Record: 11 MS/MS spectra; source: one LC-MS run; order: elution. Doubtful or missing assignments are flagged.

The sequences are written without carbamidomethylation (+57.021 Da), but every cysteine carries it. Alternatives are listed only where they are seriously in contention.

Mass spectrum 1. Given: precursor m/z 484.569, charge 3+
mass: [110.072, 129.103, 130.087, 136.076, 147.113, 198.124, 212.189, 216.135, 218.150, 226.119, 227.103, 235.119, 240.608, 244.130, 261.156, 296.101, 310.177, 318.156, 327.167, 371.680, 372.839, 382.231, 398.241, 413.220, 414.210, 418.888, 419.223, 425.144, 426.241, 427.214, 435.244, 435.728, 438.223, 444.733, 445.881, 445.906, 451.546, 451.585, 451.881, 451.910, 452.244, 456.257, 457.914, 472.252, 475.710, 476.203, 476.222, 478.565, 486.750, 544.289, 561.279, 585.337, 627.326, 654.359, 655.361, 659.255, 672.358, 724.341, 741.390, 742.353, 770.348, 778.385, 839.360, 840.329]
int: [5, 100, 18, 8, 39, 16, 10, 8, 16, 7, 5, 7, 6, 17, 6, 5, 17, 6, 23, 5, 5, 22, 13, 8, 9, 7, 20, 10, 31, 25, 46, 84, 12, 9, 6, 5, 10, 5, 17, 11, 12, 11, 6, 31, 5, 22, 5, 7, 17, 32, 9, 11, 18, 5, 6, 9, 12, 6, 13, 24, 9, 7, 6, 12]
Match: RRS(+79.97)PPPGPDGHAK
ID confidence: fairly confident, 90%
PTMs: phosphorylation on S3; Matched intensity: 28%; Backbone bonds with an ion: 5 of 12; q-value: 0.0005; Species: Homo sapiens
Fragment annotation: 129.103 [y1-H2O] | 147.113 [y1] | 382.231 [b3-H3PO4] | 130.087 [y1-NH3] | 486.750 [y10++] | 218.150 [y2] | 452.244 [precursor-H3PO4+++ isotope] | 438.223 [y9++] | 451.910 [precursor-H3PO4+++] | 778.385 [y8] | 478.565 [precursor-H2O+++] | 240.608 [b3++] | 110.072 [imm H]

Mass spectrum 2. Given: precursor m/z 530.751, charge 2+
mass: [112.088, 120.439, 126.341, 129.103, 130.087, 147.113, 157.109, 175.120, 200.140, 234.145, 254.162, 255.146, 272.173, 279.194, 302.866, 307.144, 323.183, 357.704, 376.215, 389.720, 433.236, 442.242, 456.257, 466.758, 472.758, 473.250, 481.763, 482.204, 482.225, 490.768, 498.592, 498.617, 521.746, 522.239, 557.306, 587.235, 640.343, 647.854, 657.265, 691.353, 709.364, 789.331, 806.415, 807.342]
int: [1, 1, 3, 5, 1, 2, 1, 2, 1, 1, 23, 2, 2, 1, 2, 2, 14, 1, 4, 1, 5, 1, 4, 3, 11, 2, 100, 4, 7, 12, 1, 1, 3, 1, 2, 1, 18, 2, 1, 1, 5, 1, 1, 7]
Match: SSDSDLSPPR
ID confidence: fairly confident, 90%
PTMs: none; Matched intensity: 16%; Backbone bonds with an ion: 3 of 9; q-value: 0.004; Species: Homo sapiens
Fragment annotation: 254.162 [y2-H2O] | 456.257 [y4] | 521.746 [precursor-H2O++] | 255.146 [y2-NH3] | 272.173 [y2] | 175.120 [y1] | 789.331 [b8] | 522.239 [precursor-NH3++] | 587.235 [b6-H2O] | 157.109 [y1-H2O] | 112.088 [imm R-NH3]

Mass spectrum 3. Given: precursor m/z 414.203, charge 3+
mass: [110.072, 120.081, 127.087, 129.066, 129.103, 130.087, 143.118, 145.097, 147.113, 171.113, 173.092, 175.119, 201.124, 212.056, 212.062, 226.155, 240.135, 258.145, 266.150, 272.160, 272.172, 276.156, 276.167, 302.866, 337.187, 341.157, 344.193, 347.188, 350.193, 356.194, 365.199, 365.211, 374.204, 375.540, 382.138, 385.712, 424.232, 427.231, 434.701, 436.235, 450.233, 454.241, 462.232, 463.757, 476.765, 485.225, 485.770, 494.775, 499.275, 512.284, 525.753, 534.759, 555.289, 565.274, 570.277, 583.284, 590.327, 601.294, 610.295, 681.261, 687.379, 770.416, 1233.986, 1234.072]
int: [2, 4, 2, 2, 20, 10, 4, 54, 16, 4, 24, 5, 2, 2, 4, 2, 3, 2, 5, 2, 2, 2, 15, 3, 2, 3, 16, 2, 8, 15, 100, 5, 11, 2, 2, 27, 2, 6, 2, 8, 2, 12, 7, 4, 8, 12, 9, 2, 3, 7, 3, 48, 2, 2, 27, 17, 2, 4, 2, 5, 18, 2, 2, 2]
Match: TAVTT(+79.97)PKGETR
ID confidence: confident, 99%
PTMs: phosphorylation on T5; Matched intensity: 49%; Backbone bonds with an ion: 9 of 10; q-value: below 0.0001; Species: Homo sapiens
Fragment annotation: 145.097 [a2] | 534.759 [y9++] | 570.277 [y10++] | 385.712 [y7-H3PO4++] | 173.092 [b2] | 687.379 [y6] | 344.193 [y6++] | 276.167 [y2] | 485.225 [y8++] | 485.770 [y9-H3PO4++] | 436.235 [y8-H3PO4++] | 462.232 [y4] | 175.119 [y1] | 171.113 [int. AV] | 143.118 [int. AV-CO] | 525.753 [y9-H2O++] | 226.155 [int. PK] | 770.416 [y7-H3PO4] | 382.138 [int. VTT(+79.97)] | 434.701 [y7++] | 201.124 [int. VT] | 272.160 [b3] | 590.327 [y5]

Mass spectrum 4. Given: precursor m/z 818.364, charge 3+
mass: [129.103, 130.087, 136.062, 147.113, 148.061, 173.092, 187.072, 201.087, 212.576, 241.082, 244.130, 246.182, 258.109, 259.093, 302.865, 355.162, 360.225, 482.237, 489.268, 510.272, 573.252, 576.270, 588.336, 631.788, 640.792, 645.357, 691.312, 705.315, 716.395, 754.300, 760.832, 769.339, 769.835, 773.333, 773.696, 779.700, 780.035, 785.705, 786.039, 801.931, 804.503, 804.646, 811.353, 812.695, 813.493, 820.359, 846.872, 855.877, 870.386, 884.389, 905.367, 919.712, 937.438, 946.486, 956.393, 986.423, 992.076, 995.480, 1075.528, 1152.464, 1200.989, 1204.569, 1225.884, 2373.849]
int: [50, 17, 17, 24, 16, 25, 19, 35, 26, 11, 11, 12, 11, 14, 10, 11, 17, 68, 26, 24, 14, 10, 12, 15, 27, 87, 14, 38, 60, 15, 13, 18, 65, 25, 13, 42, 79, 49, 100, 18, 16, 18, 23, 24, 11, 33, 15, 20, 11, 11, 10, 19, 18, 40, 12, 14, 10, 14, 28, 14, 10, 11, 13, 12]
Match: KSEHPESSLS(+79.97)SEEETAGVENVK
ID confidence: tentative, 55%
Other possibilities: KSEHPESSLSS(+79.97)EEETAGVENVK [doubtful, 35%]
Species: Homo sapiens
Fragment annotation under the best match: 786.039 [precursor-H3PO4+++ isotope] | 645.357 [y6] | 482.237 [b4] | 769.835 [b14-H3PO4++] | 716.395 [y7] | 129.103 [y1-H2O] | 785.705 [precursor-H3PO4+++] | 946.486 [y9] | 705.315 [b13-H3PO4++] | 820.359 [b15-H3PO4++] | 1075.528 [y10] | 640.792 [b12-H3PO4++] | 489.268 [y4] | 173.092 [b3++] | 147.113 [y1] | 812.695 [precursor-NH3+++] | 855.877 [b16-H3PO4++] | 937.438 [y18-H3PO4++] | 130.087 [y1-NH3] | 360.225 [y3] | 754.300 [b13++] | 995.480 [b9] | 691.312 [b6-NH3] | 259.093 [int. EE] | 986.423 [y18++] | 588.336 [y5] | 246.182 [y2] | 241.082 [int. EE-H2O] | 884.389 [b17-H3PO4++] | 1204.569 [y11] | 576.270 [b11-H3PO4++]

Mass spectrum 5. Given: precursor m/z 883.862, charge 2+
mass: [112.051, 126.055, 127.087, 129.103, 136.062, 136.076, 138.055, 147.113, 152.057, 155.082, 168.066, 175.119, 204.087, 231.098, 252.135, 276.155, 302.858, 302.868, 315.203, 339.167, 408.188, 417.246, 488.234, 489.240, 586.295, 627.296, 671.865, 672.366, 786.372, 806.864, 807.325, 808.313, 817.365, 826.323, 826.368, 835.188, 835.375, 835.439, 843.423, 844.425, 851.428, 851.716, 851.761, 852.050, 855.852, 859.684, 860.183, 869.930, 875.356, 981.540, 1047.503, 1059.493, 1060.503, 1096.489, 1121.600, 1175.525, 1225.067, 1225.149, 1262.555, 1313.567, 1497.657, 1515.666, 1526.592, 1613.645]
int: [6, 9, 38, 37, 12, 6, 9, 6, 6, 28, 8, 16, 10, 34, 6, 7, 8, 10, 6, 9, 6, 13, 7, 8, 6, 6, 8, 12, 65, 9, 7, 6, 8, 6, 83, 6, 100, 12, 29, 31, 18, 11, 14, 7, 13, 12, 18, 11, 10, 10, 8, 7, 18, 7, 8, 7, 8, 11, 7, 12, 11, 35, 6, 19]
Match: GPPSSS(+79.97)DSEPEAELER
ID confidence: tentative, 45%
Other possibilities: GPPSS(+79.97)SDSEPEAELER [doubtful, 35%]
Species: Homo sapiens
Fragment annotation under the best match: 127.087 [a2] | 844.425 [y7 isotope] | 843.423 [y7] | 155.082 [b2] | 175.119 [y1] | 417.246 [y3] | 875.356 [precursor-NH3++] | 339.167 [b4] | 1059.493 [y9] | 826.323 [b9-H3PO4] | 252.135 [b3] | 408.188 [b5-H2O]

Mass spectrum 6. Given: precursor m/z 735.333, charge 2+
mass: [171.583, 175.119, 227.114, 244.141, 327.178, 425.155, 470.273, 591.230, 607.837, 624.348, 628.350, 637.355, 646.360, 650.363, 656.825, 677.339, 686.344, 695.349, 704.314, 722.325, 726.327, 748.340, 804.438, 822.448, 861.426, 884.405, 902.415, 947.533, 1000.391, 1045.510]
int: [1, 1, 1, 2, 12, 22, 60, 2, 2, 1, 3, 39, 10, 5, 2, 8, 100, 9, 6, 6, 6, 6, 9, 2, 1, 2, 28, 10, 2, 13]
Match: SRT(+79.97)PSLPT(+79.97)PPTR
ID confidence: confident, 99%
PTMs: phosphorylation on T3 and phosphorylation on T8; Matched intensity: 77%; Backbone bonds with an ion: 6 of 11; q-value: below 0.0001; Species: Homo sapiens
Fragment annotation: 686.344 [precursor-H3PO4++] | 470.273 [y4] | 902.415 [b8-H3PO4] | 425.155 [b3] | 1045.510 [y9] | 327.178 [b3-H3PO4] | 947.533 [y9-H3PO4] | 704.314 [b6-H2O] | 748.340 [y6] | 726.327 [precursor-H2O++] | 722.325 [b6] | 650.363 [y6-H3PO4] | 244.141 [b2] | 591.230 [b5-H2O] | 1000.391 [b8] | 175.119 [y1] | 227.114 [b2-NH3] | 624.348 [b6-H3PO4] | 861.426 [y7]

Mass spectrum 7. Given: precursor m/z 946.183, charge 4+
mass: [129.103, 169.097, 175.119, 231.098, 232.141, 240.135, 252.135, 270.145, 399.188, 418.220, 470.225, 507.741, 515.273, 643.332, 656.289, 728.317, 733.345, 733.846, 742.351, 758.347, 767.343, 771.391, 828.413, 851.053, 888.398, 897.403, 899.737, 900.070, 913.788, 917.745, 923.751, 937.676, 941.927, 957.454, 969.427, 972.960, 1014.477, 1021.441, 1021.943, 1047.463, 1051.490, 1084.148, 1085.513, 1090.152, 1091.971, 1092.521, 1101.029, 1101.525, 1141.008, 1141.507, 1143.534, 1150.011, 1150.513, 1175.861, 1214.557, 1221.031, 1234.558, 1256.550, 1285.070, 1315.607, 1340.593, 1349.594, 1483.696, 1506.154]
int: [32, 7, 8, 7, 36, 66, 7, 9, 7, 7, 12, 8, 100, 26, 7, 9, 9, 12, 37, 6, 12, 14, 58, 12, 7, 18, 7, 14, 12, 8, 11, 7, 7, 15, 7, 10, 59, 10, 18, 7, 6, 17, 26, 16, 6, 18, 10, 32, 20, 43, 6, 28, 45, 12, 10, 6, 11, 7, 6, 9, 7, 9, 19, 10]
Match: EKPTDTEGLEGS(+79.97)PEKHEPSAVPATEAGEGQQPWGR
ID confidence: tentative, 55%
Other possibilities: EKPTDT(+79.97)EGLEGSPEKHEPSAVPATEAGEGQQPWGR [doubtful, 20%]; EKPT(+79.97)DTEGLEGSPEKHEPSAVPATEAGEGQQPWGR [doubtful, 15%]
Species: Homo sapiens
Fragment annotation under the best match: 515.273 [y4] | 240.135 [b2-H2O] | 1014.477 [y9] | 828.413 [y7] | 1150.513 [b21++ isotope] | 1141.507 [b21-NH3++] | 742.351 [y14++] | 232.141 [y2] | 1150.011 [b21++] | 643.332 [y5] | 1085.513 [y10] | 1141.008 [b21-H2O++] | 1483.696 [y14] | 1021.943 [b18++ isotope] | 957.454 [y8] | 900.070 [b25+++ isotope] | 771.391 [y6] | 733.846 [y14-H2O++ isotope] | 470.225 [y8-H2O++] | 1021.441 [b18++] | 1506.154 [b29++] | 1214.557 [y11] | 1101.029 [b21-H3PO4++] | 1315.607 [y12] | 270.145 [int. PAT] | 733.345 [y14-H2O++] | 175.119 [y1] | 507.741 [y9++] | 418.220 [y3] | 231.098 [int. TE] | 169.097 [b3-H2O++] | 399.188 [int. PATE] | 1340.593 [b25-NH3++] | 899.737 [b25+++] | 252.135 [int. PAT-H2O] | 941.927 [precursor-NH3++++] | 1051.490 [b20-H3PO4++] | 1091.971 [b20-NH3++]

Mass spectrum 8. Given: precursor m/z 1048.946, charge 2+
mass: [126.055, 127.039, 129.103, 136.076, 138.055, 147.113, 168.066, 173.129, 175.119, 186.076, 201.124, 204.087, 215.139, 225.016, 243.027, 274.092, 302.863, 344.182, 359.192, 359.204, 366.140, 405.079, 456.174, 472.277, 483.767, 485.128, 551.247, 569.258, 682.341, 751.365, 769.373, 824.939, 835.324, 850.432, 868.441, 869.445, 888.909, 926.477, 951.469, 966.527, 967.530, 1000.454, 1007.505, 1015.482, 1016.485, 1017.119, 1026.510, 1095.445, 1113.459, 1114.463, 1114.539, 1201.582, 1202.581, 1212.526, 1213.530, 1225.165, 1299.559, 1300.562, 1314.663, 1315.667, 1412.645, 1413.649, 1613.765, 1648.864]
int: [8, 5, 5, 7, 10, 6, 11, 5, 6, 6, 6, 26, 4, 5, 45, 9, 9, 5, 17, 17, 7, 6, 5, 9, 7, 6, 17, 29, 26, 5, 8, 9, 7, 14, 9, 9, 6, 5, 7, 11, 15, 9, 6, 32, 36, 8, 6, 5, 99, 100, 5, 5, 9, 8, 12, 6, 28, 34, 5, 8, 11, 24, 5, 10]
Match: T(+79.97)SSESIISVPASSTSGS(+79.97)PSR
ID confidence: doubtful, 20%
Other possibilities: TS(+79.97)SESIISVPASSTSGS(+79.97)PSR [doubtful, 15%]; TSS(+79.97)ESIISVPASSTSGS(+79.97)PSR [doubtful, 10%]
Fragment annotation under the best match: 1114.463 [y11 isotope] | 1113.459 [y11] | 1016.485 [y11-H3PO4 isotope] | 1300.562 [y13 isotope] | 1015.482 [y11-H3PO4] | 1299.559 [y13] | 359.204 [y3] | 1412.645 [y14] | 1212.526 [y12] | 1315.667 [y14-H3PO4 isotope] | 485.128 [b4] | 175.119 [y1] | 1314.663 [y14-H3PO4] | 1201.582 [y13-H3PO4] | 1095.445 [y11-H2O]

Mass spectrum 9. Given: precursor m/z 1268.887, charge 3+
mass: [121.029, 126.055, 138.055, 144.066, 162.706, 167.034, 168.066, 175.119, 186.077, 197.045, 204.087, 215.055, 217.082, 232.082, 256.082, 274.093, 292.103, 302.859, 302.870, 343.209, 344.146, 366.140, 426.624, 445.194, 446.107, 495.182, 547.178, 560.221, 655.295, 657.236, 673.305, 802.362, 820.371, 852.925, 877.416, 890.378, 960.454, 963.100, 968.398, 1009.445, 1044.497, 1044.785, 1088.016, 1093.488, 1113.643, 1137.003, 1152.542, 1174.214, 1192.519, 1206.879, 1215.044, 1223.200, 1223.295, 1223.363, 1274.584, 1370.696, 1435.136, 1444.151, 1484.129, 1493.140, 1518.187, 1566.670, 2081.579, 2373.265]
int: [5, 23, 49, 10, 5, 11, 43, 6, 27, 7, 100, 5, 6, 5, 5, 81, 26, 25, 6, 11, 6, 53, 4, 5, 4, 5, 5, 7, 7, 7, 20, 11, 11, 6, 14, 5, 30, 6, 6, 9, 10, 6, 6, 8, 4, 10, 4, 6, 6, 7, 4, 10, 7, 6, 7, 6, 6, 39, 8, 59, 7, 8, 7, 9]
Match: DTLDDLFPNEDEQSPAPS(+79.97)PGGGDVSGQHGGYEIPAR
ID confidence: fairly confident, 90%
PTMs: phosphorylation on S18; Matched intensity: 33%; Backbone bonds with an ion: 12 of 35; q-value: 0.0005; Species: Homo sapiens
Fragment annotation: 1493.140 [y29++] | 1444.151 [y29-H3PO4++] | 960.454 [y20-H3PO4++] | 673.305 [b6] | 877.416 [y18++] | 343.209 [y3] | 802.362 [b7-H2O] | 820.371 [b7] | 1044.497 [y22-H3PO4++] | 1137.003 [y23++] | 1009.445 [y20++] | 1566.670 [y30++] | 1093.488 [y22++] | 1484.129 [y29-H2O++] | 655.295 [b6-H2O] | 560.221 [b5] | 1192.519 [y24-NH3++] | 344.146 [int. LDD] | 175.119 [y1] | 1370.696 [y13] | 217.082 [b2] | 1088.016 [y23-H3PO4++] | 445.194 [b4]

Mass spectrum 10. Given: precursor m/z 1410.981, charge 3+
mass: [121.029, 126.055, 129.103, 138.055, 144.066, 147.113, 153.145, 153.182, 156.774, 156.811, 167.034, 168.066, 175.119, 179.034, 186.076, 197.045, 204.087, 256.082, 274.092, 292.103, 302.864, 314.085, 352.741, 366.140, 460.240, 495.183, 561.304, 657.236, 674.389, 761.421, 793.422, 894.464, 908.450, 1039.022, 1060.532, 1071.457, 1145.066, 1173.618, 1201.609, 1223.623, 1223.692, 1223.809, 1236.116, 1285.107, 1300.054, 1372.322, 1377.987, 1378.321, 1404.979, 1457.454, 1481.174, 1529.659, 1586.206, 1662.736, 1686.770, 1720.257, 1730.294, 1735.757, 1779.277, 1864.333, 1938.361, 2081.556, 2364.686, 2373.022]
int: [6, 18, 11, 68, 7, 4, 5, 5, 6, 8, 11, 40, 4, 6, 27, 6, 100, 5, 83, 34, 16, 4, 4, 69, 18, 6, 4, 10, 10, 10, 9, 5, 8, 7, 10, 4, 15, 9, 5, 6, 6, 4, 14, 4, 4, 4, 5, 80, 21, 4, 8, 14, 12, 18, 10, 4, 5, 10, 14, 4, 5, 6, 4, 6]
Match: VKEFGISPSDIPFSQGSGSRPDLS(+79.97)PSYEYDDFSPSVTR
ID confidence: fairly confident, 90%
PTMs: phosphorylation on S24; Matched intensity: 32%; Backbone bonds with an ion: 14 of 37; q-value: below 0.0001; Species: Homo sapiens
Fragment annotation: 1378.321 [precursor-H3PO4+++] | 1404.979 [precursor-H2O+++] | 1662.736 [y14] | 1145.066 [b22++] | 1779.277 [y32++] | 1529.659 [y27++] | 1236.116 [b24-H3PO4++] | 1586.206 [y28++] | 1735.757 [y31++] | 761.421 [b7] | 674.389 [b6] | 1060.532 [b10] | 1686.770 [y31-H3PO4++] | 1173.618 [b11] | 793.422 [y7] | 908.450 [y8] | 1039.022 [b20++] | 1730.294 [y32-H3PO4++] | 1201.609 [b23++] | 175.119 [y1] | 1300.054 [y23++] | 1285.107 [b24++] | 561.304 [b5] | 1864.333 [y34++]

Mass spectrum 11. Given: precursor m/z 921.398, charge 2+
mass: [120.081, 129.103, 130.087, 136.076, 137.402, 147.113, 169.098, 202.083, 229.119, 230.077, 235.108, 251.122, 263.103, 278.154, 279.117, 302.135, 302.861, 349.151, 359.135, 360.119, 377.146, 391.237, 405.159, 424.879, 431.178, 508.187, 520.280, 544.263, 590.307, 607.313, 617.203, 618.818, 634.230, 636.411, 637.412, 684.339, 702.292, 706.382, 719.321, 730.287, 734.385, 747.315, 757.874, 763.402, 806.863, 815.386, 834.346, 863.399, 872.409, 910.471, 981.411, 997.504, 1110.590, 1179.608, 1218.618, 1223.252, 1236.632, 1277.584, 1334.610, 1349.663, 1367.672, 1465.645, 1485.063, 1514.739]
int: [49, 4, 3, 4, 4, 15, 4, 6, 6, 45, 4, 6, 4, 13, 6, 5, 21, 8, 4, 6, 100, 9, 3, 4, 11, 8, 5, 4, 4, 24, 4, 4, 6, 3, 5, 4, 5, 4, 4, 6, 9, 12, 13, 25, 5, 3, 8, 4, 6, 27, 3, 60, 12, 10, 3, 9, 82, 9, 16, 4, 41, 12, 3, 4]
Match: NDFMGS(+79.97)LSFGVSELMK
ID confidence: confident, 99%
PTMs: phosphorylation on S6; Matched intensity: 85%; Backbone bonds with an ion: 14 of 15; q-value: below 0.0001; Species: Homo sapiens
Fragment annotation: 377.146 [b3] | 1236.632 [y12-H3PO4] | 997.504 [y9] | 120.081 [imm F] | 230.077 [b2] | 1367.672 [y13-H3PO4] | 910.471 [y8] | 763.402 [y7] | 607.313 [y5] | 1334.610 [y12] | 147.113 [y1] | 278.154 [y2] | 757.874 [y14-H3PO4++] | 1110.590 [y10] | 1465.645 [y13] | 747.315 [b7-H3PO4] | 1179.608 [y11-H3PO4] | 1277.584 [y11] | 391.237 [y3] | 508.187 [b4] | 349.151 [a3] | 834.346 [b8-H3PO4] | 251.122 [int. FM-CO] | 634.230 [b6-H3PO4] | 360.119 [b3-NH3] | 872.409 [precursor-H3PO4++] | 279.117 [int. FM] | 202.083 [a2] | 520.280 [y4] | 806.863 [y14++] | 235.108 [int. SF] | 590.307 [y11-H3PO4++] | 1514.739 [y14-H3PO4] | 706.382 [y6] | 129.103 [y1-H2O] | 359.135 [b3-H2O] | 618.818 [y12-H3PO4++] | 684.339 [y13-H3PO4++] | 263.103 [int. DF] | 981.411 [b9-H3PO4] | 815.386 [y15-H3PO4++] | 130.087 [y1-NH3]

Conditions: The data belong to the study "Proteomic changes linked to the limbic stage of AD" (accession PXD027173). This one is from Homo sapiens. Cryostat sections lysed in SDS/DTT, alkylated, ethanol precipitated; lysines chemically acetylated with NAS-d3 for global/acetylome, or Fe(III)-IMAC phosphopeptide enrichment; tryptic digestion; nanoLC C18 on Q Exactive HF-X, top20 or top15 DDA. Enzyme used for proteolysis: trypsin. The data were collected using HCD fragmentation.